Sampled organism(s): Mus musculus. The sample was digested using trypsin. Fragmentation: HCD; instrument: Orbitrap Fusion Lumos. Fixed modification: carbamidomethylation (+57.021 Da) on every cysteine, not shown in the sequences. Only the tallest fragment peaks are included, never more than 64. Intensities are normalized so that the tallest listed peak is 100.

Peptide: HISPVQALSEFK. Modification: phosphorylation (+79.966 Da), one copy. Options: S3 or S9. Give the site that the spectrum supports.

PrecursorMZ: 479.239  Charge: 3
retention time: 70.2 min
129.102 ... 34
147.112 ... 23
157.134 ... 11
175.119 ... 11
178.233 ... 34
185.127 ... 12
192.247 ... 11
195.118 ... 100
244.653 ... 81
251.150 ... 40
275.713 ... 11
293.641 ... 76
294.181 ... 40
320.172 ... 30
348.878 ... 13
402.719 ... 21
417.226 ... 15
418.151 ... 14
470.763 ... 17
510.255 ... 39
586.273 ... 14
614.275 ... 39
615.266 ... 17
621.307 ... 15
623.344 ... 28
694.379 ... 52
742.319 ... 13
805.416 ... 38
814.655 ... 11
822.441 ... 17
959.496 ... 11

Fits S3, not S9: y4 at 510.255, b5 at 614.275 and y6 at 694.379. The answer is S3, corresponding to HIS(+79.97)PVQALSEFK.

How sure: high, 99%
Fragment annotation: {"694.379": "y6", "251.150": "b2", "294.181": "y2", "510.255": "y4", "614.275": "b5", "805.416": "y7-17", "129.102": "y1-18", "320.172": "b3-98", "623.344": "y5", "147.112": "y1", "402.719": "y7-18^2+", "822.441": "y7", "417.226": "b4-98", "418.151": "b3", "586.273": "a5", "742.319": "b6", "185.127": "int AL", "157.134": "int AL-28"}